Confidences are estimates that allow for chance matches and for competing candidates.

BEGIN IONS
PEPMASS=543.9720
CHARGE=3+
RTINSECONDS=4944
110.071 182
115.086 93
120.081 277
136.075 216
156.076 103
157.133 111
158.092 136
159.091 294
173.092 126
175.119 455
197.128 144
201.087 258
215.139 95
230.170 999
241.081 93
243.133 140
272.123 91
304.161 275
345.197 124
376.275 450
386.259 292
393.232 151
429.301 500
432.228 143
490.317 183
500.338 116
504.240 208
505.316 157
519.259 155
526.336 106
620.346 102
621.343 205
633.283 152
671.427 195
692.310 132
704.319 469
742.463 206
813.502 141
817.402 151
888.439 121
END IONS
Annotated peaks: 175.12 y1+ | 304.16 y2+ | 504.24 y4+ | 633.28 y5+ | 704.32 y6+ | 817.40 y7+ | 888.44 y8+ | 429.30 b2+ | 671.43 b4+ | 742.46 b5+ | 813.50 b6+ | 158.09 y1-NH3+ | 272.12 internal EAA | 230.17 intact tag
Interpretation: AK(tmt)LEAAIAEAEER
How sure: confident
Mods: a TMT 6/10/11-plex tag on K2
Chemical formula: C67[13C]4H121N18[15N]O24
Precursor error: +0.3 ppm
Explained intensity: 48%
Cleavages seen: 9 of 12
Source protein: Keratin, type II cytoskeletal 7 (KRT7, P08729)
Protein positions: 330-342
Observed mass: 1628.894 Da
Order taken from the database: A1-K2, L3-E4, A10-E11

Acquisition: The biological source of the sample is Homo sapiens. The sample: strain: KKU-213; material: biliary tract cancer cells; extract: whole proteome. The peptides come from proteins digested with trypsin. Acquired on Q Exactive.